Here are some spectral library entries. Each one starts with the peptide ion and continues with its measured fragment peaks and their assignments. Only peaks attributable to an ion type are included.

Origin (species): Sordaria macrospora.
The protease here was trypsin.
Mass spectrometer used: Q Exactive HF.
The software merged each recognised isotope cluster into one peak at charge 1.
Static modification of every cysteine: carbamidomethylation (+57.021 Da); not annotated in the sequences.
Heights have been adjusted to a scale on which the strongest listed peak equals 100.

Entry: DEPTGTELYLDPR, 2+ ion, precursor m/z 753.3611
[136.08,14] imm(Y)
[175.12,15] y1
[217.08,7] a2
[245.08,4] b2
[256.13,2] internal PTG
[272.17,100] y2
[387.20,2] y3
[486.22,2] internal PTGTE
[599.31,2] internal PTGTEL
[631.33,5] y11(2+)
[663.34,6] y5
[776.43,2] y6
[887.45,2] y7-18
[905.47,6] y7
[1063.54,10] y9
[1164.58,5] y10
[1261.64,6] y11
Certainty: firm

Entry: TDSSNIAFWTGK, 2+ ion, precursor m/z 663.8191
[120.08,30] imm(F)
[129.10,34] y1-18
[130.09,15] y1-17
[147.11,21] y1
[157.06,4] internal SS-18
[159.08,16] internal TG
[159.09,34] imm(W)
[175.07,5] internal SS
[186.12,10] y2-18
[187.11,5] y2-17
[189.09,34] a2
[199.07,4] b2-18
[200.14,4] internal NI-28
[202.08,10] internal SN
[204.13,24] y2
[217.08,67] b2
[228.14,8] internal NI
[286.10,9] b3-18
[289.11,5] internal SSN
[304.11,10] b3
[373.14,5] b4-18
[487.18,5] b5-18
[488.16,5] b5-17
[491.26,46] y4
[601.25,5] b6-17
[638.33,39] y5
[654.81,4] precursor-18(2+)
[709.37,100] y6
[822.45,24] y7
[936.49,28] y8
[1110.56,36] y10
Certainty: firm

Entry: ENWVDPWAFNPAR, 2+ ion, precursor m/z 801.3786
[120.08,1] imm(F)
[159.09,27] imm(W)
[175.12,3] y1
[216.10,2] a2
[226.08,9] b2-18
[244.09,23] b2
[256.14,2] internal PW-28
[284.14,1] internal PW
[326.18,1] y3-17
[343.21,9] y3
[355.18,3] internal PWA
[401.18,6] internal WVD
[412.16,10] b3-18
[430.17,11] b3
[440.23,1] y4-17
[457.25,5] y4
[511.23,1] b4-18
[604.32,9] y5
[675.36,12] y6
[861.43,5] y7
[941.47,1] y8-17
[958.49,100] y8
[1073.52,40] y9
[1172.58,14] y10
[1358.67,3] y11
Certainty: firm